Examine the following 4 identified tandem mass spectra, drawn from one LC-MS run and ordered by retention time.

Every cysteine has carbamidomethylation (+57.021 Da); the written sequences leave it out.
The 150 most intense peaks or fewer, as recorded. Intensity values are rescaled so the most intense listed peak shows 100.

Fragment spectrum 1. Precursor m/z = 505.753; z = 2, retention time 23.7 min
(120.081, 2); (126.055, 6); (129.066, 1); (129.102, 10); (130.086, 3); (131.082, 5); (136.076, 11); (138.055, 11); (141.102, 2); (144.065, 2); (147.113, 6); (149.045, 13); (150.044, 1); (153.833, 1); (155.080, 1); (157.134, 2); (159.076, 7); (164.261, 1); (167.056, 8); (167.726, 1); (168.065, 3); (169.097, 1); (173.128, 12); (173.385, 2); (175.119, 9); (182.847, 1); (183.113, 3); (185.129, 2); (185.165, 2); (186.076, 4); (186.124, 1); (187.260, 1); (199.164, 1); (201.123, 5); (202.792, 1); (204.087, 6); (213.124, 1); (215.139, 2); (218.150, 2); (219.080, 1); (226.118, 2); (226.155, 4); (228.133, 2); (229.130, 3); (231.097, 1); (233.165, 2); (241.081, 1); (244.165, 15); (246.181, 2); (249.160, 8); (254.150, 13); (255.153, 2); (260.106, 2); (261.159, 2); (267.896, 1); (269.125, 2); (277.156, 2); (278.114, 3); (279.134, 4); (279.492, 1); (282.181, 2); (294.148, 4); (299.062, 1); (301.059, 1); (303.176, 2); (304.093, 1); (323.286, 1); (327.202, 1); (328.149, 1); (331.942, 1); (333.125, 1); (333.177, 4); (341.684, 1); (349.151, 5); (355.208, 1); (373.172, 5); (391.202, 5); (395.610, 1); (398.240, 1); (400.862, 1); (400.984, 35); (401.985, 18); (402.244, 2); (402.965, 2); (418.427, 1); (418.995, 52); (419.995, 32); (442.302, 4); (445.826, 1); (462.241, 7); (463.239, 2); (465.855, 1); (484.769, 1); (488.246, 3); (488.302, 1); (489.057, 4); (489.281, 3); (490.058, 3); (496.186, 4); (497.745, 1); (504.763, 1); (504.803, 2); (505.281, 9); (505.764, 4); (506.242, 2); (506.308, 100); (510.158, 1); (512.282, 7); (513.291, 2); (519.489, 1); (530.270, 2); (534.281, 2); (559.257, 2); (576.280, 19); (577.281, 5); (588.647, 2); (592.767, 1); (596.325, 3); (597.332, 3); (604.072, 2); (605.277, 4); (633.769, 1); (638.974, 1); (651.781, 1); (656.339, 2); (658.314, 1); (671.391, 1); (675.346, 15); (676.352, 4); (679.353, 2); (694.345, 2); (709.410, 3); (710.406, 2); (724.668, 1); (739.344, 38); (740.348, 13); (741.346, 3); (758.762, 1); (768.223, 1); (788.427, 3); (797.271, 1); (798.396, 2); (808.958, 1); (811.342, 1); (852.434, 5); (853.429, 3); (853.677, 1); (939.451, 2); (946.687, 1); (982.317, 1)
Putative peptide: ASIYNAM[Oxidation]PK
Reliability: 0.99
Elemental formula: C44H71N11O14S
Calculated monoisotopic mass: 1009.4903 Da
Matched intensity: 30%
Order not shown by the fragments: none
What each peak is:
m/z 129.102: y1-18
m/z 130.086: y1-17
m/z 131.082: a2
m/z 136.076: immonium Y
m/z 147.113: y1
m/z 159.076: b2
m/z 226.155: y2-18
m/z 244.165: y2
m/z 254.150: b3-18
m/z 255.153: b3-18 isotope
m/z 327.202: y3-64
m/z 333.125: internal NAM[Oxidation]
m/z 349.151: internal YNA
m/z 391.202: y3
m/z 398.240: y4-64
m/z 462.241: y4
m/z 496.186: internal YNAM[Oxidation]
m/z 512.282: y5-64
m/z 559.257: y5-17
m/z 576.280: y5
m/z 577.281: y5 isotope
m/z 675.346: y6-64
m/z 676.352: y6-64 isotope
m/z 739.344: y6
m/z 740.348: y6 isotope
m/z 741.346: y6 2nd isotope
m/z 788.427: y7-64
m/z 852.434: y7
m/z 939.451: y8

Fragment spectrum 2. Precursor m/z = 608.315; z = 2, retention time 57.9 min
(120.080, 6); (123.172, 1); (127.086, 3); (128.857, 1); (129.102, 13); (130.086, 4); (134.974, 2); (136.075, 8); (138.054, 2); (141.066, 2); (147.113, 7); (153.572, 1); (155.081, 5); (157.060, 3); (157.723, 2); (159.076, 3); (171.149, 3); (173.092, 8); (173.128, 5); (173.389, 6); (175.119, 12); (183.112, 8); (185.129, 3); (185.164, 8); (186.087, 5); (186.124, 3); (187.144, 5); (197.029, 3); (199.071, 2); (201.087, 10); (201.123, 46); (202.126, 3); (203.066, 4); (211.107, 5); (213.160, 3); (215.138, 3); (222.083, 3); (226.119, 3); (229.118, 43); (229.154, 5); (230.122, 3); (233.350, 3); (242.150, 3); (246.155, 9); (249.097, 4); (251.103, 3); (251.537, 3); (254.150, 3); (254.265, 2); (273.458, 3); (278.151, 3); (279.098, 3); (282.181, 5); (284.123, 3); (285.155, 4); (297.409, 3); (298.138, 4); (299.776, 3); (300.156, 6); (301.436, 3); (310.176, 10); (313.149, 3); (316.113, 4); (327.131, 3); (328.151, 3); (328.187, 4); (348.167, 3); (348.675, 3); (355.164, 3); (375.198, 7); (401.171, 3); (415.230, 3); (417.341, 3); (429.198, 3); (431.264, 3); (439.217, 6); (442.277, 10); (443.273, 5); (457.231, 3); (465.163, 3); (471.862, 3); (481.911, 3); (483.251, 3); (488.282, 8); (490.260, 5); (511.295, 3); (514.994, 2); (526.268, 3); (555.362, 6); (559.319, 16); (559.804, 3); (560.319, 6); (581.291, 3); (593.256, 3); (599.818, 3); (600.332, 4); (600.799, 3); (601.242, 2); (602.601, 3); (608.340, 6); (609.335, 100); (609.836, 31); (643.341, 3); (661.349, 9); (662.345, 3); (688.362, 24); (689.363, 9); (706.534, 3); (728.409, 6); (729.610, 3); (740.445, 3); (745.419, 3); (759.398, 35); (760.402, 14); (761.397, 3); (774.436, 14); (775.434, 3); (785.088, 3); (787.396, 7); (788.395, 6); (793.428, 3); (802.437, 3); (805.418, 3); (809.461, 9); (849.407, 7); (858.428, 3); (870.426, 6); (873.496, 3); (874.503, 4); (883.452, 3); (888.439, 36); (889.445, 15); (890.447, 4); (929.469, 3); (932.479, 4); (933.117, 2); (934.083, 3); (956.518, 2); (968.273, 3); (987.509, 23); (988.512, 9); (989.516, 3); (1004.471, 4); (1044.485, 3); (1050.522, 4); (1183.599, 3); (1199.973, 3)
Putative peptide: EVVEAEAIEAR
Reliability: 0.99
Elemental formula: C51H86N14O20
Calculated monoisotopic mass: 1214.6143 Da
Matched intensity: 41%
Order not shown by the fragments: E1-V2
What each peak is:
m/z 173.092: internal EA-28
m/z 175.119: y1
m/z 185.129: internal AI
m/z 201.087: internal EA
m/z 201.123: a2
m/z 202.126: a2 isotope
m/z 211.107: b2-18
m/z 229.118: b2
m/z 230.122: b2 isotope
m/z 246.155: y2
m/z 300.156: internal VEA
m/z 310.176: b3-18
m/z 328.187: b3
m/z 375.198: y3
m/z 429.198: internal VEAE
m/z 439.217: b4-18
m/z 457.231: b4
m/z 488.282: y4
m/z 559.319: y5
m/z 560.319: y5 isotope
m/z 688.362: y6
m/z 689.363: y6 isotope
m/z 759.398: y7
m/z 760.402: y7 isotope
m/z 870.426: y8-18
m/z 888.439: y8
m/z 889.445: y8 isotope
m/z 890.447: y8 2nd isotope
m/z 987.509: y9
m/z 988.512: y9 isotope
m/z 989.516: y9 2nd isotope

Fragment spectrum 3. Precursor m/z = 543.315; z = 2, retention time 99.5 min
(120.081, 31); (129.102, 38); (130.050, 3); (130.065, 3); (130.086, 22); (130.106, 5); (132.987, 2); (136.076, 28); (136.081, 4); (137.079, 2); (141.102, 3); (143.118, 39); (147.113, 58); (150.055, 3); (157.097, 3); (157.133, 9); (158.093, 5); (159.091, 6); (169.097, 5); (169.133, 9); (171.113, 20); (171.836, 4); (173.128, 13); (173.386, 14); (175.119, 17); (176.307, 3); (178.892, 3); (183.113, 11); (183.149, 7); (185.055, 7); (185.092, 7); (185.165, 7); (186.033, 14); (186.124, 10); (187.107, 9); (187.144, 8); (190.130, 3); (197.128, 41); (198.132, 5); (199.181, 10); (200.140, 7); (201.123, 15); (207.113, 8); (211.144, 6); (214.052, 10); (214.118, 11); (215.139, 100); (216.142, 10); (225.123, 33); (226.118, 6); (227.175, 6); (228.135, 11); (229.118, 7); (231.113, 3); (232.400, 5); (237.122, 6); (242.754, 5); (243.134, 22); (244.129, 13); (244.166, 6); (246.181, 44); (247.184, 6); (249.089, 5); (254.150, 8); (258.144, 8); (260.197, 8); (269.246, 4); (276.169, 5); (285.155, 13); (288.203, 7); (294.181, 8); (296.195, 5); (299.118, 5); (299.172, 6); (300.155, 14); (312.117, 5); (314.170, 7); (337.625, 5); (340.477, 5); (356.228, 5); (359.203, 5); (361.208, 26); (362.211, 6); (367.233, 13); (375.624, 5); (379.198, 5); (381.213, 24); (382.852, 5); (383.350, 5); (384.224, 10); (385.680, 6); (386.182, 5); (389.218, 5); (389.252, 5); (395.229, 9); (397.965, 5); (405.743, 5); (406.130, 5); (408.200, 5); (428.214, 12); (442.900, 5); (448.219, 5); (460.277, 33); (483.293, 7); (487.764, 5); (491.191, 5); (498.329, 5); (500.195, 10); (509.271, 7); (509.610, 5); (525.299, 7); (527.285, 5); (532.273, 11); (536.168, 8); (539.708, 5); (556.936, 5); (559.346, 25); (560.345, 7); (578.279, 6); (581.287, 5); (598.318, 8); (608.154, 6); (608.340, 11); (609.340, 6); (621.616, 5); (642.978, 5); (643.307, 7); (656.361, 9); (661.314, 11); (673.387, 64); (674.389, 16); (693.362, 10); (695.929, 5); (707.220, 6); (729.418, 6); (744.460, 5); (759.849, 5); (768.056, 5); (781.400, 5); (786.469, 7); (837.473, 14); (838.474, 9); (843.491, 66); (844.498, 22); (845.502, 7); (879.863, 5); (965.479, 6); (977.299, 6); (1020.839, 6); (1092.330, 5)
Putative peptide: ELGLNVVDVK
Reliability: 0.99
Elemental formula: C48H84N12O16
Calculated monoisotopic mass: 1084.6128 Da
Matched intensity: 50%
Order not shown by the fragments: E1-L2
What each peak is:
m/z 129.102: y1-18
m/z 130.086: y1-17
m/z 143.118: internal LG-28
m/z 147.113: y1
m/z 171.113: internal LG
m/z 186.124: internal NV-28
m/z 200.140: internal LN-28
m/z 214.118: internal NV
m/z 215.139: a2
m/z 216.142: a2 isotope
m/z 225.123: b2-18
m/z 228.135: internal LN
m/z 243.134: b2
m/z 246.181: y2
m/z 247.184: y2 isotope
m/z 285.155: internal GLN
m/z 300.155: b3
m/z 314.170: internal VVD
m/z 361.208: y3
m/z 362.211: y3 isotope
m/z 384.224: internal GLNV
m/z 395.229: b4-18
m/z 428.214: internal NVVD
m/z 460.277: y4
m/z 509.271: b5-18
m/z 527.285: b5
m/z 559.346: y5
m/z 560.345: y5 isotope
m/z 608.340: b6-18
m/z 609.340: b6-18 isotope
m/z 656.361: y6-17
m/z 673.387: y6
m/z 674.389: y6 isotope
m/z 786.469: y7
m/z 843.491: y8
m/z 844.498: y8 isotope
m/z 845.502: y8 2nd isotope

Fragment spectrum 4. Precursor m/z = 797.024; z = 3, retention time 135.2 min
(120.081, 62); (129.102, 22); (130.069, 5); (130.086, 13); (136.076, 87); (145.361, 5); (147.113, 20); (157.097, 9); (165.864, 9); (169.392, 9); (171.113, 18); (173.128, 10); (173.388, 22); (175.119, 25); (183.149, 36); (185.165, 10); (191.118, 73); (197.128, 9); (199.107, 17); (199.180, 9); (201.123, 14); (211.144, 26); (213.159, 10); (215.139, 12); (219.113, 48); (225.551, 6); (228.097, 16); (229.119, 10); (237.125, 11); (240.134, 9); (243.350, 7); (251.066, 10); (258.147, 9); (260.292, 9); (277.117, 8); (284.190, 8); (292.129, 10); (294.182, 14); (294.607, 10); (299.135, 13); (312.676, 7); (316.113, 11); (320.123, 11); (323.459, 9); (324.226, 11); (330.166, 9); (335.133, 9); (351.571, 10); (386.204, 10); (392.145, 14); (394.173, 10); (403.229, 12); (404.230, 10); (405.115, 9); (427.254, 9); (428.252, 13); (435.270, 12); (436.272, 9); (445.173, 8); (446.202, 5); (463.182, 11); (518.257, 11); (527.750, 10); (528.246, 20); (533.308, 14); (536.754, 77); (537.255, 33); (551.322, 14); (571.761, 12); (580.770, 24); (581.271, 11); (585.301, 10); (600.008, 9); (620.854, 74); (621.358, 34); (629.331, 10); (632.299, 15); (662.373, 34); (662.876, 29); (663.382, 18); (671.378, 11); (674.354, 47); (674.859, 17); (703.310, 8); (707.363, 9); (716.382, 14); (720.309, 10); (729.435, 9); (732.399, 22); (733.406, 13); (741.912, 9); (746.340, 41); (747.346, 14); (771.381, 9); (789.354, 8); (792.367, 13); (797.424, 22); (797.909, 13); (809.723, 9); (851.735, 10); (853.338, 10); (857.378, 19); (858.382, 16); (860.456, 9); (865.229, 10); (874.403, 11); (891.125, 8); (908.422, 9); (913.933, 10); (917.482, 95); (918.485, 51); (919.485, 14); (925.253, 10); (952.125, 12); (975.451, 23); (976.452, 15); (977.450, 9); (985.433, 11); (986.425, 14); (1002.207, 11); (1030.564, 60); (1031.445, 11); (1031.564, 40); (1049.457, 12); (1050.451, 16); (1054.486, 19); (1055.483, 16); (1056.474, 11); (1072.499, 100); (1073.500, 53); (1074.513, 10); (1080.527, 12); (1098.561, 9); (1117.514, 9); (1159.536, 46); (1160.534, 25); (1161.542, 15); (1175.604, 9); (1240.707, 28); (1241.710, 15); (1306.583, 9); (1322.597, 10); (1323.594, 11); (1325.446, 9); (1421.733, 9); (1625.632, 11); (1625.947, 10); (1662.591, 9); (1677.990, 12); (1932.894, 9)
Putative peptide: AFEDAGFDLTYSPTQNNDQQK
Reliability: 0.99
Elemental formula: C103H149N27O39
Calculated monoisotopic mass: 2388.0506 Da
Matched intensity: 40%
Order not shown by the fragments: A1-F2, E3-D4, A5-D8, L9-T10
What each peak is:
m/z 120.081: immonium F
m/z 129.102: y1-18
m/z 130.086: y1-17
m/z 136.076: immonium Y
m/z 147.113: y1
m/z 191.118: a2
m/z 219.113: b2
m/z 258.147: y2-17
m/z 316.113: internal EDA
m/z 320.123: internal GFD
m/z 330.166: internal DLT
m/z 386.204: y3-17
m/z 392.145: internal FED
m/z 403.229: y3
m/z 445.173: b4-18
m/z 463.182: b4
m/z 518.257: y4
m/z 527.750: y9-18^2+
m/z 528.246: y9-17^2+
m/z 536.754: y9^2+
m/z 537.255: y9^2+ isotope
m/z 571.761: y10-17^2+
m/z 632.299: y5
m/z 746.340: y6
m/z 747.346: y6 isotope
m/z 853.338: b8
m/z 857.378: y7-17
m/z 858.382: y7-17 isotope
m/z 874.403: y7
m/z 975.451: y8
m/z 976.452: y8 isotope
m/z 977.450: y8 2nd isotope
m/z 1049.457: b10-18
m/z 1054.486: y9-18
m/z 1055.483: y9-18 isotope
m/z 1072.499: y9
m/z 1073.500: y9 isotope
m/z 1159.536: y10
m/z 1160.534: y10 isotope
m/z 1161.542: y10 2nd isotope
m/z 1322.597: y11
m/z 1323.594: y11 isotope

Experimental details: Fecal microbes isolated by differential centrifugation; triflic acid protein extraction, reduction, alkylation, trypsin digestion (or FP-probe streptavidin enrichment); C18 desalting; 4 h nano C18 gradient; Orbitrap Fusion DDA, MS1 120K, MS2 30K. Conditions of this sample: organism: human gut microbiota; material: fecal microbes (stool). The peptides result from digestion with trypsin. Instrument: Orbitrap Fusion; fragmentation: HCD.